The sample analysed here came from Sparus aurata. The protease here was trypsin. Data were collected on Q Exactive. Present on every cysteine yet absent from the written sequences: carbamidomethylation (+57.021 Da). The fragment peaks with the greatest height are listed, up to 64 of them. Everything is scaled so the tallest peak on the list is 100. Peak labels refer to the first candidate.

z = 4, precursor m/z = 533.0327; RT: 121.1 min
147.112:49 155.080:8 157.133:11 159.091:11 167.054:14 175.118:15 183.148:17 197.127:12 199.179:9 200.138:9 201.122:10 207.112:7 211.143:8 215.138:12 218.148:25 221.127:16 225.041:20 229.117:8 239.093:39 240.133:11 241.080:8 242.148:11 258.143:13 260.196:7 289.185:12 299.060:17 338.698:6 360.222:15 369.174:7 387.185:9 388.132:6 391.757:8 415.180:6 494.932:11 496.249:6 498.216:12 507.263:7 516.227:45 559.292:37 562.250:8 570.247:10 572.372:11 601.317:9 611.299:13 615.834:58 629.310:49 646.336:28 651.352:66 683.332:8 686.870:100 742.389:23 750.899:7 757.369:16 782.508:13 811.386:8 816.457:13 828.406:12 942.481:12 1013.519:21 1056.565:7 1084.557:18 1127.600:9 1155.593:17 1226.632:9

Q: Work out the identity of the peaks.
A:
147.112: y(1)
197.127: int LT-H2O
200.138: y(2)-H2O
201.122: y(2)-NH3
215.138: int LT
218.148: y(2)
240.133: b(2)-H2O
242.148: int LQ
258.143: b(2)
289.185: y(3)
360.222: y(4)
369.174: b(3)-H2O
387.185: b(3)
388.132: int EEE
498.216: b(4)-H2O
516.227: b(4)
559.292: y(10)++
601.317: a(5)
611.299: b(5)-H2O
615.834: y(11)++
629.310: b(5)
651.352: y(12)++
686.870: y(13)++
742.389: y(14)-NH3++
750.899: y(14)++
757.369: b(6)
828.406: b(7)

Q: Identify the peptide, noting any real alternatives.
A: KEEELQAALTRIEEEAAAK
Certainty: very strong, 99%

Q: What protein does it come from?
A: Myosin-9 (MYH9, A0A671YDP7), residues 1107 to 1125.